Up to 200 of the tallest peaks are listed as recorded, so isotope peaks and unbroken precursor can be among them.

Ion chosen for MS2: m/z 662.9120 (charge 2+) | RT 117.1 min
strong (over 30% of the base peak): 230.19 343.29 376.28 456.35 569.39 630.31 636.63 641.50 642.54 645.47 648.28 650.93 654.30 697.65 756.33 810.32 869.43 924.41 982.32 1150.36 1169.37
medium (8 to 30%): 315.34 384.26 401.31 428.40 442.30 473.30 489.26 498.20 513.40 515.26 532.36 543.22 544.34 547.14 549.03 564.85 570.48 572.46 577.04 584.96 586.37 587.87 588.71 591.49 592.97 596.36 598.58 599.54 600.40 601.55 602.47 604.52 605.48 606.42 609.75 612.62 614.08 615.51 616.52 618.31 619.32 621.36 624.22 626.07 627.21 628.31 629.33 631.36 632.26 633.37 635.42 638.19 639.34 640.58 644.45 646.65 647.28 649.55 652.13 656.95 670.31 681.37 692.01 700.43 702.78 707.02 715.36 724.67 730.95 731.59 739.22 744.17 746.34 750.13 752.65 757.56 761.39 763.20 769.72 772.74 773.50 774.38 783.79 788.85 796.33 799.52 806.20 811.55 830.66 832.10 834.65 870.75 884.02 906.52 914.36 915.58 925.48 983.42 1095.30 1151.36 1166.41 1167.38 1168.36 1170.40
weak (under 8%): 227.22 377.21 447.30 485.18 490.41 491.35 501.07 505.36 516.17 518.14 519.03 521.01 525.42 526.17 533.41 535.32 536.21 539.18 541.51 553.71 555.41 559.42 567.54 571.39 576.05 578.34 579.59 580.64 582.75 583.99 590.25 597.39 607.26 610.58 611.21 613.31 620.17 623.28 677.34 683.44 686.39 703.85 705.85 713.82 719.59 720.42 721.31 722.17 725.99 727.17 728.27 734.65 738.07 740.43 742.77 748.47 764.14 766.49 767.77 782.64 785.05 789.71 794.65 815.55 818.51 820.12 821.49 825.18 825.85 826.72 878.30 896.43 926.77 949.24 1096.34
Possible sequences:
* (tmt)-LLLQINPER (99%)
Molecular formula: C57[13C]4H106N15[15N]O16
Mass error: +1.3 ppm
Share of listed intensity explained: 24%
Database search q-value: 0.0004
Source protein: Huntingtin (HTT, P42858)
Protein positions: 2597-2605
Species: Homo sapiens
Measured neutral mass: 1323.809 Da
Fragment matches: 654.30 [parent-H2O^2], 924.41 [b6], 982.32 [y8], 869.43 [y7], 697.65 [b4], 810.32 [b5], 456.35 [b2], 756.33 [y6], 569.39 [b3], 343.29 [b1], 628.31 [y5], 983.42 [y8 iso1], 401.31 [y3], 925.48 [b6 iso1], 515.26 [y4], 629.33 [y5 iso1], 906.52 [b6-H2O], 428.40 [a2], 570.48 [b3 iso1], 516.17 [y4 iso1]

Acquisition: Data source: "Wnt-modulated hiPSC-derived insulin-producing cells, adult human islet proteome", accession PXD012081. The sample was obtained from Homo sapiens. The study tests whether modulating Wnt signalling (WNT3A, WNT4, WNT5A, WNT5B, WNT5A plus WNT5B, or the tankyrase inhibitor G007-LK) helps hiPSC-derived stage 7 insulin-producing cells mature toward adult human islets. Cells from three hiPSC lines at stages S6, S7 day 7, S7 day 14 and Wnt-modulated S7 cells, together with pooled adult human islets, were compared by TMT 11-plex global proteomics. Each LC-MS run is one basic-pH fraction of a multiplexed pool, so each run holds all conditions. Experimental condition: run type: fraction series; material: hiPSC-derived pancreatic endocrine cells and adult pancreatic islets (mixed in TMT pool); extract: basic pH reversed-phase peptide fraction. Protease: trypsin. The peptide ions were fragmented by CID; the mass spectrometer was Orbitrap Fusion. Fragments were measured at unit resolution, so match them within 0.5 m/z.